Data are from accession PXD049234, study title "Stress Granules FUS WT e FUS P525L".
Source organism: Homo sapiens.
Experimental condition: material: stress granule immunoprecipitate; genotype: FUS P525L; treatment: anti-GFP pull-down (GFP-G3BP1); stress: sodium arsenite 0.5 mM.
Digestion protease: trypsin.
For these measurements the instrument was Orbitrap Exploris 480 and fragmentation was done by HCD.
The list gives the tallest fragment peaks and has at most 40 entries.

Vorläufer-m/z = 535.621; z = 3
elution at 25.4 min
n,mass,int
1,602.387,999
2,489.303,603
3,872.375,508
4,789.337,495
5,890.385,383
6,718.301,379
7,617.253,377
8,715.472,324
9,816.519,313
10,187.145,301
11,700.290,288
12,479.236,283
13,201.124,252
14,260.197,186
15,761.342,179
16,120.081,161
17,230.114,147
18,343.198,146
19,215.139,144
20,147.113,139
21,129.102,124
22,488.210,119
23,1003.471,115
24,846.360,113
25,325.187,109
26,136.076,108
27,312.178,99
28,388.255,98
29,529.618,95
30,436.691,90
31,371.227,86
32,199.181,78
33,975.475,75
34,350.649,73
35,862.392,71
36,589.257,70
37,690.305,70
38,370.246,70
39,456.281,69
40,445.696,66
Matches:
1) SRDEETATIITQLK	99%
Chemical formula: C67H117N19O26
Calculated mass: 1603.8417 Da
Share of listed intensity explained: 87%
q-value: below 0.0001
Organism: Homo sapiens
Stretches of unproven order: S1-E4
Assigned peaks: y1-H2O (129.102); y1 (147.113); int TI-CO (187.145); int TI (215.139); int TQ (230.114); y2 (260.197); int ITQ-H2O (325.187); int ITQ (343.198); b6-H2O^2+ (350.649); y3-H2O (370.246); y3-NH3 (371.227); y3 (388.255); b8-H2O^2+ (436.691); b8^2+ (445.696); int IITQ (456.281); b4 (488.210); y4 (489.303); prec-H2O^3+ (529.618); a5 (589.257); y5 (602.387); b5 (617.253); a6 (690.305); b6-H2O (700.290); y6 (715.472); b6 (718.301); a7 (761.342); b7 (789.337); y7 (816.519); a8 (862.392); b8-H2O (872.375); b8 (890.385); a9 (975.475); b9 (1003.471)